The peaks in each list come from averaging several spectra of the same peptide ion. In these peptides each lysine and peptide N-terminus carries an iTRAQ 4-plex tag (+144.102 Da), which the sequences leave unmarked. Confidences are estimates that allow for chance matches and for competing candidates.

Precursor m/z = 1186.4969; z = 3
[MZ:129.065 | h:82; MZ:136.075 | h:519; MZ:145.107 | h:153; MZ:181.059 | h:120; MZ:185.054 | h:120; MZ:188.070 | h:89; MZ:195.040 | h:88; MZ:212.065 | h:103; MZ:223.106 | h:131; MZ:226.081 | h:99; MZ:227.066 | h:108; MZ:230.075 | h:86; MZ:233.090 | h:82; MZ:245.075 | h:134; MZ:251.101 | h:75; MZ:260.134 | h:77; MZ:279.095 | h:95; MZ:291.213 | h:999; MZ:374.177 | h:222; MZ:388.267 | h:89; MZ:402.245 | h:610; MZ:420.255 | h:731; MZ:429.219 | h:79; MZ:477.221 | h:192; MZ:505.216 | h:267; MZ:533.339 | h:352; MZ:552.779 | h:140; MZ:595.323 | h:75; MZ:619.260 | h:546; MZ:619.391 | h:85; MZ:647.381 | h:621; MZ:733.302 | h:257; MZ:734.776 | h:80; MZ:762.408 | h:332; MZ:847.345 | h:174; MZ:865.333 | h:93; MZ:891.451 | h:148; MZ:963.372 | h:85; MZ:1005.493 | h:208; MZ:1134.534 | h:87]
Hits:
#1 DNMNNNDDNNYNFSSYDEIENEDNIEK (prob. 0.99)
Formula: C140[13C]6H213N39[15N]2O61S
Calculated mass: 3556.4688 Da
Bonds covered: 14 of 26
Order not shown by the fragments: D7-I19
What each peak is:
[MZ:129.065 | h:82 | annotation:none; MZ:136.075 | h:519 | annotation:immonium Y; MZ:145.107 | h:153 | annotation:cleaved tag; MZ:181.059 | h:120 | annotation:none; MZ:185.054 | h:120 | annotation:none; MZ:188.070 | h:89 | annotation:none; MZ:195.040 | h:88 | annotation:none; MZ:212.065 | h:103 | annotation:none; MZ:223.106 | h:131 | annotation:SY-CO internal; MZ:226.081 | h:99 | annotation:none; MZ:227.066 | h:108 | annotation:DE-H2O internal; MZ:230.075 | h:86 | annotation:ND internal; MZ:233.090 | h:82 | annotation:SY-H2O internal; MZ:245.075 | h:134 | annotation:DE internal; MZ:251.101 | h:75 | annotation:SY internal; MZ:260.134 | h:77 | annotation:b1; MZ:279.095 | h:95 | annotation:YD internal; MZ:291.213 | h:999 | annotation:y1; MZ:374.177 | h:222 | annotation:b2; MZ:388.267 | h:89 | annotation:none; MZ:402.245 | h:610 | annotation:y2-H2O; MZ:420.255 | h:731 | annotation:y2; MZ:429.219 | h:79 | annotation:none; MZ:477.221 | h:192 | annotation:a3; MZ:505.216 | h:267 | annotation:b3; MZ:533.339 | h:352 | annotation:y3; MZ:552.779 | h:140 | annotation:none; MZ:595.323 | h:75 | annotation:none; MZ:619.260 | h:546 | annotation:b4; MZ:619.391 | h:85 | annotation:none; MZ:647.381 | h:621 | annotation:y4; MZ:733.302 | h:257 | annotation:b5; MZ:734.776 | h:80 | annotation:none; MZ:762.408 | h:332 | annotation:y5; MZ:847.345 | h:174 | annotation:b6; MZ:865.333 | h:93 | annotation:none; MZ:891.451 | h:148 | annotation:y6; MZ:963.372 | h:85 | annotation:none; MZ:1005.493 | h:208 | annotation:y7; MZ:1134.534 | h:87 | annotation:y8]

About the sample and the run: The sample material stems from Plasmodium falciparum. Which fragmentation method? HCD.